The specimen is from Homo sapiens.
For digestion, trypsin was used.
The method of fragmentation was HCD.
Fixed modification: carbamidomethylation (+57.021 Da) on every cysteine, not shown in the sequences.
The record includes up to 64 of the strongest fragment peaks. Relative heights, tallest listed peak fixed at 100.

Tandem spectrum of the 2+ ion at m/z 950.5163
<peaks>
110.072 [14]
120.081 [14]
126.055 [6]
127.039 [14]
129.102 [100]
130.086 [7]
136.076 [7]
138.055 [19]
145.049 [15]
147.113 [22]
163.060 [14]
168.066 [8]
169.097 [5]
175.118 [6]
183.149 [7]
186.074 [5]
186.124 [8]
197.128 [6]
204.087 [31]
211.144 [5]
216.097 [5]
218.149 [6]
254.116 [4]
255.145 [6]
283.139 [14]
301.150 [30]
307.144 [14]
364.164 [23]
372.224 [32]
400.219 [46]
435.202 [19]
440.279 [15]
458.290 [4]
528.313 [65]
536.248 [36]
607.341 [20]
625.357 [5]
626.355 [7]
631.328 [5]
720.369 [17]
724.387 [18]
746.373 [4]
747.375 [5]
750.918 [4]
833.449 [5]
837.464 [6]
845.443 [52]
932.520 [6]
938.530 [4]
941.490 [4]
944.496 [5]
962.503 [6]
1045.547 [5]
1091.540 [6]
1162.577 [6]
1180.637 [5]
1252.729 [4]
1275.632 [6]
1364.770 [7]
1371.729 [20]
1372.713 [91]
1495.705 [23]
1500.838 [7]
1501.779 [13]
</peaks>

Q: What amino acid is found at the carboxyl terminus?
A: It is lysine (K).

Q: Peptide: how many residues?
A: Its length is 18 residues.

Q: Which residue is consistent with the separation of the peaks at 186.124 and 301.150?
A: The peaks are 115.026 apart, matching aspartate (D) with residue mass 115.027.

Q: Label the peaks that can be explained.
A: y1 (147.113), y2 (307.144), y3 (364.164), y4 (435.202), y5 (536.248), y7 (720.369), y8 (833.449), y9 (962.503), y10 (1091.540), y11 (1162.577), y13 (1372.713), y14²⁺ (750.918), b2 (186.124), b3 (301.150), b4 (400.219), b5 (528.313), b9 (938.530), b12²⁺ (626.355), b13 (1364.770), y1-H2O (129.102), y1-NH3 (130.086), y6-H2O (631.328), y9-H2O (944.496), b2-NH3 (169.097), b3-H2O (283.139), a4 (372.224), internal PL-CO (183.149), internal PL (211.144)

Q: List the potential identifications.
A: KGDVKPLAEQ[+0.9840]IAITAGCK (0.99)

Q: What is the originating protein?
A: Liver carboxylesterase 1 (CES1, P23141), residues 258 to 275.